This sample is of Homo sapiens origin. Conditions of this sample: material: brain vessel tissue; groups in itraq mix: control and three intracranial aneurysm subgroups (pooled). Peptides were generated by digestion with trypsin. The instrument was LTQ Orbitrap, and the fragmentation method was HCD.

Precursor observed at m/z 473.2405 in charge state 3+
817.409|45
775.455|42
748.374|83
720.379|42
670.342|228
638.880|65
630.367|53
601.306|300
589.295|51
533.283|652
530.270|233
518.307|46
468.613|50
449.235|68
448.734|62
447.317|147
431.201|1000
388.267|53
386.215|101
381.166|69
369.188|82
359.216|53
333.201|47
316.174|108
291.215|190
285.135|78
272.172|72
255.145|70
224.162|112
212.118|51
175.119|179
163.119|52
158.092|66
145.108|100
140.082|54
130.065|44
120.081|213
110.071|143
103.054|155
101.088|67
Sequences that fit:
#1 (itraq4)-GNDVAFHFNPR, probability 99%
Modifications: an iTRAQ 4-plex tag on the N-terminus | Calculated mass: 1416.7020 Da | Observed mass: 1416.700 Da
Peaks accounted for:
- 110.071: imm. H
- 120.081: imm. F
- 145.108: intact tag
- 158.092: y1-17
- 175.119: y1
- 255.145: y2-17
- 272.172: y2
- 285.135: internal FH
- 316.174: b2
- 369.188: y3-17
- 386.215: y3
- 431.201: b3
- 530.270: b4
- 533.283: y4
- 601.306: b5
- 670.342: y5
- 720.379: a6
- 748.374: b6
- 817.409: y6